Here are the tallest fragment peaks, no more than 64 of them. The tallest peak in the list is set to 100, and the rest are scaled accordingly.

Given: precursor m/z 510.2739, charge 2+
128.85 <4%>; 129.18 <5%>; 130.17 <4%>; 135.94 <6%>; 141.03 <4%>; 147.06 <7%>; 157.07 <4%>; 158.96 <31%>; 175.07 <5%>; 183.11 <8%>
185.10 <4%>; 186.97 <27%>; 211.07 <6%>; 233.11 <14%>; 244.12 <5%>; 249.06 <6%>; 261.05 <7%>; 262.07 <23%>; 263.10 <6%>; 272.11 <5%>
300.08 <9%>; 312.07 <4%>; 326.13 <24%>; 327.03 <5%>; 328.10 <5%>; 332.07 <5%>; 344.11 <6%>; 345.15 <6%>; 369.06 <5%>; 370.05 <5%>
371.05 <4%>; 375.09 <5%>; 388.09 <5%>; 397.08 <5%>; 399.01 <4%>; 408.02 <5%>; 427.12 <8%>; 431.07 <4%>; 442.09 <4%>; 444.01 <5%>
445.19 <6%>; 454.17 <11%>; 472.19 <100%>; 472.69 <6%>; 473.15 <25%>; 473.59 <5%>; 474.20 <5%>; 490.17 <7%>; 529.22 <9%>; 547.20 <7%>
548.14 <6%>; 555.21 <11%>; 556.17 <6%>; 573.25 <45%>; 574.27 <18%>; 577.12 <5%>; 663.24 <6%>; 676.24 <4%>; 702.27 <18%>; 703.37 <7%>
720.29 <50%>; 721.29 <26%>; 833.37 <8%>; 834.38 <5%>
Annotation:
y4	472.19
y6	720.29
y5	573.25
a2	158.96
b2	186.97
y6 M+1	721.29
y2	262.07
y5 M+1	574.27
y6-H2O	702.27
y5-H2O	555.21
y4-H2O	454.17
b3	300.08
y7	833.37
y1	147.06
y3	375.09
y2-H2O	244.12
y7 M+1	834.38
a3	272.11
Likeliest peptide: DAIFTPLDK (near certain)
Modified residues: none; Elemental formula: C47H74N10O15; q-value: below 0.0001; Neutral mass: 1018.533 Da; Order not shown by the fragments: D1-A2

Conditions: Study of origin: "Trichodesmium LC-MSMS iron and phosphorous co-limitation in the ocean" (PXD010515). The sample was taken from Trichodesmium erythraeum IMS101. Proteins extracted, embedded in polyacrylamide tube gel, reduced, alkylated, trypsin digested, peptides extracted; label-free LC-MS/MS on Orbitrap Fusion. Recorded for this sample: strain: IMS101. Proteolysis was carried out with trypsin. The instrument used was Orbitrap Fusion. Fragment m/z values are accurate only to about 0.5.